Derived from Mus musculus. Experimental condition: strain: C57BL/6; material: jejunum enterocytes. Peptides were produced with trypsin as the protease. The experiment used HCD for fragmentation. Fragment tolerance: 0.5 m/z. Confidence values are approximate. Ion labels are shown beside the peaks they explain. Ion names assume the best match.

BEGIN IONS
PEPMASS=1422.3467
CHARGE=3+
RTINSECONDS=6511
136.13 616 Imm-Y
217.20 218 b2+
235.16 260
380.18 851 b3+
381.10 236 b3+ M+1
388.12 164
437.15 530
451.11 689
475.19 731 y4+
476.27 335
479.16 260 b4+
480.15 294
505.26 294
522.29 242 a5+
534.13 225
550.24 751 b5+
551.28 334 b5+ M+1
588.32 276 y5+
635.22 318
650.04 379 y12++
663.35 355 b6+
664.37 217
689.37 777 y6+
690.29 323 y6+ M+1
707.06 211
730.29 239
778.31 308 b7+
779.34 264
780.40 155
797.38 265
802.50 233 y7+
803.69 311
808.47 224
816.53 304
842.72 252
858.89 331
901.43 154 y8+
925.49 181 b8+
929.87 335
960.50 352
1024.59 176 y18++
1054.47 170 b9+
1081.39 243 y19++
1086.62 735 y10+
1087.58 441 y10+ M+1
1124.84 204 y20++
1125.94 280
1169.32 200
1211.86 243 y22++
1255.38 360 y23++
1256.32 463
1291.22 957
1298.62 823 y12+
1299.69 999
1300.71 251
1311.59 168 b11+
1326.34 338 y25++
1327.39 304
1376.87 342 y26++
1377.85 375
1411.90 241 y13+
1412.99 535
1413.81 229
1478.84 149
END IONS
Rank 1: LCYVALDFEQEMATAASSSSLEKSYELPDGQVITIGNER, fairly high, 90%